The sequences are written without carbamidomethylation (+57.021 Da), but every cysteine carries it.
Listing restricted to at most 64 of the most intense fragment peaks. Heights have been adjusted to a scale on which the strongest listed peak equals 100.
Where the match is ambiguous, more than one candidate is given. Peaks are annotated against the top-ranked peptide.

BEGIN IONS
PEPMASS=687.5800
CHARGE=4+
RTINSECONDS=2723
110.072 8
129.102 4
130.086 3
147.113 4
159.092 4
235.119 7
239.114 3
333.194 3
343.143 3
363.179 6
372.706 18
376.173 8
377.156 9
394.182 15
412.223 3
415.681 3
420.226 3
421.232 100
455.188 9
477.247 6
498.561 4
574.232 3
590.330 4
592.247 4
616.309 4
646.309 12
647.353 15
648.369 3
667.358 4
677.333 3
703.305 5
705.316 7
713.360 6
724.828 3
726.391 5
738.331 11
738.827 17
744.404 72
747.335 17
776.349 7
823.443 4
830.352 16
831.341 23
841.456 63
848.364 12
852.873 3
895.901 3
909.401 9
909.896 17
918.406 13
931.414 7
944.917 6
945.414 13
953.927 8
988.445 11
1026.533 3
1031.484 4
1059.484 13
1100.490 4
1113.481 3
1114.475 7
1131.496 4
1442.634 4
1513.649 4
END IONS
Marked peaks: 421.232 [y(8) 2+], 744.404 [y(7)], 841.456 [y(8)], 831.341 [b(9)-NH3], 372.706 [y(7) 2+], 747.335 [b(15) 2+], 738.827 [b(15)-NH3 2+], 909.896 [b(19)-NH3 2+], 830.352 [b(9)-H2O], 394.182 [b(3)], 647.353 [y(6)], 918.406 [b(19) 2+], 945.414 [b(10)], 646.309 [int PWPHGA], 848.364 [b(9)], 738.331 [b(15)-H2O 2+], 377.156 [b(3)-NH3], 455.188 [int PGGGAD], 909.401 [b(19)-H2O 2+], 376.173 [b(3)-H2O], 110.072 [imm H], 953.927 [b(20) 2+], 235.119 [int HP], 1114.475 [b(11)-NH3], 477.247 [y(4)], 944.917 [b(20)-H2O 2+], 363.179 [int QHP], 703.305 [b(14)-NH3 2+], 726.391 [y(7)-H2O], 129.102 [y(1)-H2O], 147.113 [y(1)], 590.330 [y(5)], 159.092 [imm W], 823.443 [y(8)-H2O], 498.561 [b(15) 3+], 1131.496 [b(11)], 1113.481 [b(11)-H2O], 415.681 [b(9)-H2O 2+], 333.194 [y(2)], 239.114 [b(2)-H2O], 412.223 [y(8)-H2O 2+], 130.086 [y(1)-NH3], 1026.533 [y(11)], 420.226 [y(3)], 852.873 [b(17)-NH3 2+], 343.143 [int PMGG]
Likeliest peptide: QQHPGGGADPWPHGAPMGGAPPGLGSWK (99%)
Share of listed intensity explained: 86%; Bond coverage: 15 of 27; Source protein: Uronyl 2-sulfotransferase (UST, Q9Y2C2); Precursor neutral mass: 2746.291 Da; Residues whose order the peaks leave open: Q1-H3, P4-D9, P12-A15, P16-M17

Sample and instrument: The sample is from Homo sapiens. The protein sample was treated with trypsin for digestion. Fragmentation | HCD.